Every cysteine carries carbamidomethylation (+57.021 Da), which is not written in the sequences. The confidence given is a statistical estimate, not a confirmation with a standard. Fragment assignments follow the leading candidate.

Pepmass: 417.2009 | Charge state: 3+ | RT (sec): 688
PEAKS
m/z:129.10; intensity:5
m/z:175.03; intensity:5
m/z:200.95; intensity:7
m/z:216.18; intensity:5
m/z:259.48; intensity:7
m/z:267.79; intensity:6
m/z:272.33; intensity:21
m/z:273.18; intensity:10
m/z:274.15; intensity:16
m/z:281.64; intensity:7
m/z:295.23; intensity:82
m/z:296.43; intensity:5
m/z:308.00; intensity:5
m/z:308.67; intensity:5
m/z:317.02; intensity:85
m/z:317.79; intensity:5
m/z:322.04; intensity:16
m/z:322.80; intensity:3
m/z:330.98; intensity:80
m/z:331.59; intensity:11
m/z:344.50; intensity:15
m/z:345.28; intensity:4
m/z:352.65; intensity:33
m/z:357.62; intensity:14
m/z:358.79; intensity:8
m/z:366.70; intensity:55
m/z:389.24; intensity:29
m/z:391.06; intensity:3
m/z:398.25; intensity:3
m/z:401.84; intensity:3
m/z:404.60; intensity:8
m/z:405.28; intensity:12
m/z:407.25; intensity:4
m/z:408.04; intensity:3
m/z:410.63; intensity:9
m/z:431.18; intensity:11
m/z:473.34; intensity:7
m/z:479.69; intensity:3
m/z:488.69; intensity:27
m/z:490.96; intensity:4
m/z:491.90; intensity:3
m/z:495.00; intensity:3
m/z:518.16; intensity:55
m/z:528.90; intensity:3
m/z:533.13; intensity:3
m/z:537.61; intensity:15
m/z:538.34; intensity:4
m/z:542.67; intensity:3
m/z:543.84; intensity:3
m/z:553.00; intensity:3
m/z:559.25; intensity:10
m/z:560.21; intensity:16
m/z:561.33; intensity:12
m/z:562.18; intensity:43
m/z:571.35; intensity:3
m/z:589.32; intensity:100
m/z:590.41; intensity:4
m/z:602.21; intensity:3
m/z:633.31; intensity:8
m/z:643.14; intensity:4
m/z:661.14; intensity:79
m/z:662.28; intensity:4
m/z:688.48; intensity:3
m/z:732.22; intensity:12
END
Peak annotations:
175.03: y1
274.15: y2
389.24: y3
518.16: y4
589.32: y5
295.23: y5^2
344.50: y6^2
216.18: b2
562.18: b5
281.64: b5^2
661.14: b6
330.98: b6^2
732.22: b7
366.70: b7^2
431.18: b8^2
488.69: b9^2
538.34: b10^2
322.04: b6-18^2
357.62: b7-18^2
590.41: y5 M+1
662.28: b6 M+1
Possible peptides:
* SKCDAVAEDVR (0.99)
Modifications: only the fixed ones
Elemental formula: C49H84N16O20S
Calculated mass: 1248.5769 Da
Precursor mass error: +3.2 ppm
Backbone bonds with an ion: 7 of 10
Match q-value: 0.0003
Measured neutral mass: 1248.581 Da
Order taken from the database: S1-K2, C3-A5

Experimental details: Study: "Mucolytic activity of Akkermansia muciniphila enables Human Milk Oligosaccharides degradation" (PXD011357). Sample: Akkermansia muciniphila ATCC BAA-835. Cell pellets lysed in SDS/DTT buffer by sonication; 40 µg protein run on a Bis-Tris gel, each lane cut into 3 slices, in-gel trypsin digestion; nLC-MS/MS on LTQ-Orbitrap XL, MaxQuant label-free quantification. The sample: strain: Muc T (ATCC BAA-835); material: cells; genotype: wild type; medium: basal medium with 0.5% purified mucin; time: 15 h. Digestion protease: trypsin. Fragmented by CID. Expect fragment mass errors of up to 0.5 m/z.